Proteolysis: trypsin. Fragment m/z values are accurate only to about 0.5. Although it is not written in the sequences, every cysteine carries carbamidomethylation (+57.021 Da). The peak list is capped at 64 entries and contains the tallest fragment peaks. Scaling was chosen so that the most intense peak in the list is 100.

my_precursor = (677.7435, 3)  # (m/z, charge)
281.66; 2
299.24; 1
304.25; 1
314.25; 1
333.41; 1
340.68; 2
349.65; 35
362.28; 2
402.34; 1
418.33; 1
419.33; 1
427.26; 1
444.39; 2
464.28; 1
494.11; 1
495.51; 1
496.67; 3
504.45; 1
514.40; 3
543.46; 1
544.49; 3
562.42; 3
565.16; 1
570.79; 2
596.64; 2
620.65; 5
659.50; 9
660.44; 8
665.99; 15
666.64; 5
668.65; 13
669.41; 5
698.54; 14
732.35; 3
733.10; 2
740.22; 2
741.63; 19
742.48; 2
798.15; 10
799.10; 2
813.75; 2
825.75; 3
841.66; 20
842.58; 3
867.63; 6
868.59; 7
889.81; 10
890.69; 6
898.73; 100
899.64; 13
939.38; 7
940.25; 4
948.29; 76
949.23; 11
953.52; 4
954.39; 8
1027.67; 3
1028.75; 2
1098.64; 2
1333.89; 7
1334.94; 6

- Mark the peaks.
  562.42 is y4, 698.54 is y5 +K[+8.0142], 349.65 is y5++, 570.79 is y9++, 620.65 is y10++ +V, 741.63 is y12++ +EI, 798.15 is y13++ +L, 841.66 is y14++ +S, 898.73 is y15++ +N, 948.29 is y16++ +V, 496.67 is b9++, 1333.89 is b12 +LLD, 889.81 is y15-H2O++, 1334.94 is b12 isotope

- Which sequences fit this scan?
  K[+8.0142]VNSLEIVTLLDK[+8.0142]PNR[+10.0083]R[+10.0083]
Est. probability: 99%

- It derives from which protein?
  Hypoxanthine-guanine phosphoribosyltransferase (hpt, P65827), residues 118 to 134.

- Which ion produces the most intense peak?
  The peak at m/z 898.73 belongs to y15++, i.e. the last 15 residues (NSLEIVTLLDKPNRR), charge 2+.

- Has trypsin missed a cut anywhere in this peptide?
  It has none.